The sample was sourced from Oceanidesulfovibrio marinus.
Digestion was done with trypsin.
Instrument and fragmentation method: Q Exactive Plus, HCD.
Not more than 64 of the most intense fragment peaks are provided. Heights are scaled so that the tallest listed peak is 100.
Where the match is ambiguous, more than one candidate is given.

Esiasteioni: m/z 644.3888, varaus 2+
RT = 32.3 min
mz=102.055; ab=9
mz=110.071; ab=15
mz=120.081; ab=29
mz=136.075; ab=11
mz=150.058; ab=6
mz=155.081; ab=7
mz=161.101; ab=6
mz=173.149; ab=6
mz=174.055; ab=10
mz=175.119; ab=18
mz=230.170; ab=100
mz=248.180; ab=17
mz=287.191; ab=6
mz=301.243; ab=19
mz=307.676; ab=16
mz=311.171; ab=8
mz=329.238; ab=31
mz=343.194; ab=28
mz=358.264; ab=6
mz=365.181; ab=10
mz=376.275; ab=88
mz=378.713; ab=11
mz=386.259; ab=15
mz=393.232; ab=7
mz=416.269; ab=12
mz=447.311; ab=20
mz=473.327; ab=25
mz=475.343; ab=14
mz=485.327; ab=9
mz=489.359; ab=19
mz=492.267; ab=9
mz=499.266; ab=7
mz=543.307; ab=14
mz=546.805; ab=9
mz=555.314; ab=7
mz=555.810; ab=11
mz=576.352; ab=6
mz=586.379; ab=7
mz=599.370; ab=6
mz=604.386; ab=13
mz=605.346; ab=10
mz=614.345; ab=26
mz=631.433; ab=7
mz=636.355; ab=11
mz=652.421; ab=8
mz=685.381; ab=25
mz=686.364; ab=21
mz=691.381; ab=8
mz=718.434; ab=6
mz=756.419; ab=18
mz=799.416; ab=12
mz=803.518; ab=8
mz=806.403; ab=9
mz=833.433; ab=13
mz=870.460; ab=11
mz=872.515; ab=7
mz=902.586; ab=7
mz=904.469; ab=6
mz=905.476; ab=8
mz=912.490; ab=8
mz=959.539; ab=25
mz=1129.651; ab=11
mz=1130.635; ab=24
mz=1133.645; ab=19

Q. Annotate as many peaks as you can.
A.
mz,ion
376.275,y1 +K[TMT6plex]
489.359,y2 +I
652.421,y3 +Y
959.539,y6 +SGY
329.238,b1 +[TMT6plex]-V
416.269,b2 +S
636.355,b4 +GY
799.416,b5 +Y
358.264,y1-H2O
301.243,a1
136.075,Imm-Y
230.170,tag ion

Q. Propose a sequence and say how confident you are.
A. [TMT6plex]-VSGYYIK[TMT6plex] (prob. 99%)
Likely co-fragmented peptide: [TMT6plex]-GVVTAAAIK[TMT6plex] (2+, m/z 644.43): b2 386.259, b3 485.327, b4 586.379, y4 631.433, y6 803.518, y7 902.586